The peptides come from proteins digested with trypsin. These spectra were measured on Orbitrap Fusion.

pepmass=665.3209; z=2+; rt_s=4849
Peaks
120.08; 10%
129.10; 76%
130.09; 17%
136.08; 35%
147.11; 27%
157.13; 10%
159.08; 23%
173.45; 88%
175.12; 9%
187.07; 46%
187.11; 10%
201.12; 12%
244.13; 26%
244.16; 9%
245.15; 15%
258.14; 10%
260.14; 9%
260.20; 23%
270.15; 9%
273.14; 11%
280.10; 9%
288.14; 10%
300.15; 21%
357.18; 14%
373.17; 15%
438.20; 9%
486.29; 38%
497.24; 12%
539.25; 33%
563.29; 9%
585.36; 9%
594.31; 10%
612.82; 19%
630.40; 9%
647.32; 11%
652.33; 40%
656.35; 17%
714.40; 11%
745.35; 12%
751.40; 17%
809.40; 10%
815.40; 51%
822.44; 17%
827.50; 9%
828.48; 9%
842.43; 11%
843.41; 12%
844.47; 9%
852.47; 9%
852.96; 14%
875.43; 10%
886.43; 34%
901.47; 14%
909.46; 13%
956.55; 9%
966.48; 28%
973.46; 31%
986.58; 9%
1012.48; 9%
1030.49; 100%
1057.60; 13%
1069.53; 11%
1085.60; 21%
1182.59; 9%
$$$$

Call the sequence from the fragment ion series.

The uncharged mass of the precursor at m/z 665.3209 (2+) is 1328.627 Da.

y ions, from the C-terminus, starting at water plus a proton (19.018):
y1 147.11: +128.09 = K
y ion 438.20: +291.09 = an unassigned stretch
y ion 539.25: +101.05 = T
y ion 652.33: +113.08 = L/I
y ion 815.40: +163.07 = Y
y ion 886.43: +71.03 = A
y ion 973.46: +87.03 = S
y ion 1030.49: +57.03 = G
Remainder from the last y ion to MH+: 299.14 = a gap that fits L/I + W (order open)

Reading the b ions from the N-terminus, with a proton (1.007) as the start:
b ion 187.07: +186.06 = a gap that fits W, or A + D, or E + G (order open)
b ion 300.15: +113.08 = L/I
b ion 357.18: +57.03 = G

These singly charged ions give only part of the sequence: <186.06>LGSAYLT<291.09>K. L = Leu or Ile.

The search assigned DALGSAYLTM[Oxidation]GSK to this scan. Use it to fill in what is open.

Gap 186.06 -> DA (186.064)
Gap 291.09 -> M[Oxidation]GS (291.089)
Peptide mass: 1328.628 Da (calculated).

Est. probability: 0.99
Annotation: 129.10 is y1-H2O, 130.09 is y1-NH3, 136.08 is imm. Y, 147.11 is y1, 159.08 is a2, 187.07 is b2, 258.14 is internal-LGS, 300.15 is b3, 357.18 is b4, 438.20 is y4, 497.24 is b6-H2O, 539.25 is y5, 563.29 is y11-H2O 2+, 652.33 is y6, 751.40 is y7-CH4SO, 815.40 is y7, 822.44 is y8-CH4SO, 886.43 is y8, 973.46 is y9, 1012.48 is y10-H2O, 1030.49 is y10